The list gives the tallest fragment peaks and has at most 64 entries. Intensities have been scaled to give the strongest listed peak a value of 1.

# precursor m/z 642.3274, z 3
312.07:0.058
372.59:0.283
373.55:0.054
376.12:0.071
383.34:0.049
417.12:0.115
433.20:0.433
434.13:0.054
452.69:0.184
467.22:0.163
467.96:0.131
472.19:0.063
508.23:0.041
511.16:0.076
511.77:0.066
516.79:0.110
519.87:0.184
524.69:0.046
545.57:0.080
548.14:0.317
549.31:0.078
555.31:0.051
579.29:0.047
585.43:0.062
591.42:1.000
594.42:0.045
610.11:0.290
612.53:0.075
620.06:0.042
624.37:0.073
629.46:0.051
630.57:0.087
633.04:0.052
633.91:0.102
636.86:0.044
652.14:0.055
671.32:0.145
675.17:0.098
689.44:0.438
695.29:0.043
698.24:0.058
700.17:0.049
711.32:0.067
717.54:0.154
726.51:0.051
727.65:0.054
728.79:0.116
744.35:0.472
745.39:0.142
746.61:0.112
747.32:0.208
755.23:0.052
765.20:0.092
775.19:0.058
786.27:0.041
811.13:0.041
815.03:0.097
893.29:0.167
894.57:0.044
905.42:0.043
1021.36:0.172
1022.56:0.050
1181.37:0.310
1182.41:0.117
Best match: (tmt)-DC(cam)FLQQC(cam)PVDGK(tmt) (confidence 0.99)
Modified residues: a TMT 6/10/11-plex tag on the N-terminus, carbamidomethylation on C2, carbamidomethylation on C7 and a TMT 6/10/11-plex tag on K12 | Formula: C77[13C]8H135N19[15N]2O25S2 | Theoretical neutral mass: 1923.9588 Da | Mass error: +0.8 ppm | Measured neutral mass: 1923.960 Da
Marked peaks: y5++ 372.59; y1 376.12; y2 433.20; y2 iso1 434.13; y6++ 452.69; b6++ 511.16; y7++ 516.79; y3 548.14; y3 iso1 549.31; b7++ 591.42; b8-H2O++ 630.57; b3 652.14; b9++ 689.44; y5 744.35; y5 iso1 745.39; b4-H2O or b10++ 747.32; b4 765.20; b11++ 775.19; b5 893.29; b6 1021.36; b7 1181.37; b7 iso1 1182.41

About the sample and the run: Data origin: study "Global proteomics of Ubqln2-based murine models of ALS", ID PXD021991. The study covers Homo sapiens and Mus musculus. Experimental condition: material: hippocampus; tmt channels: Ubqln2 knockout and wild type littermates mixed; method: TMT10-plex SPS-MS3, Orbitrap Fusion; fraction: 5. Protease: trypsin. For these spectra the fragmentation method was CID. Low-resolution MS/MS; allow 0.5 m/z on fragment masses.